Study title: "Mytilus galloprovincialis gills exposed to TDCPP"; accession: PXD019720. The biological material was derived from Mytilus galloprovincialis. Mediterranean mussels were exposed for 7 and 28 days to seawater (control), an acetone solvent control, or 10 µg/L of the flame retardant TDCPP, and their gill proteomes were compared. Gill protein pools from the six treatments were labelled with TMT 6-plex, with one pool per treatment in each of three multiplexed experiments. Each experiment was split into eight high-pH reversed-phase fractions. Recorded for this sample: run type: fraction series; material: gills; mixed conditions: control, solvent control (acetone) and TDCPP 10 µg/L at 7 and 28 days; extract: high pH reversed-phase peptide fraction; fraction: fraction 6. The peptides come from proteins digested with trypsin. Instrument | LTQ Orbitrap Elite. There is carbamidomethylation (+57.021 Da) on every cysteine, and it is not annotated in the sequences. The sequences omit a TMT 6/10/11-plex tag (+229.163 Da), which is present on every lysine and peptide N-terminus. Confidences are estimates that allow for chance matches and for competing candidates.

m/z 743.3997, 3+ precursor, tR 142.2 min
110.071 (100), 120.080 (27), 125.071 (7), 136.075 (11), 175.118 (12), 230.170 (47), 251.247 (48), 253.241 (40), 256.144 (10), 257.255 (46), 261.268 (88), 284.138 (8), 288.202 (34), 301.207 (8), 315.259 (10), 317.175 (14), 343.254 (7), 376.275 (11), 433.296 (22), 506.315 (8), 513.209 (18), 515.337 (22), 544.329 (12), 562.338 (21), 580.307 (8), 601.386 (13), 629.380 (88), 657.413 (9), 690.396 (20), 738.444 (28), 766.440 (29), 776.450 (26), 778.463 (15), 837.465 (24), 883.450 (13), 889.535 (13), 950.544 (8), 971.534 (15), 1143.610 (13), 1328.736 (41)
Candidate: ATLNHPWNDLFQEGK
Reliability: secure, 99%
Close rivals: -
Modifications: only the fixed ones
Chemical formula: C96[13C]8H156N24[15N]2O28
Calculated monoisotopic mass: 2227.1791 Da
Intensity explained: 50%
Backbone bonds with an ion: 10 of 14
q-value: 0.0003
Protein match: Uncharacterized protein (MGAL_10B066940, A0A8B6E6J3)
Position in protein: 64-78
Precursor neutral mass: 2227.177 Da
Fragment matches:
- imm. H, 110.071
- imm. F, 120.080
- tag ion, 230.170
- b1, 301.207
- y1, 376.275
- y2, 433.296
- int. PWND, 513.209
- b3, 515.337
- y3-H2O, 544.329
- y3, 562.338
- a4, 601.386
- b4, 629.380
- y4, 690.396
- a5, 738.444
- b5, 766.440
- y5, 837.465
- y6, 950.544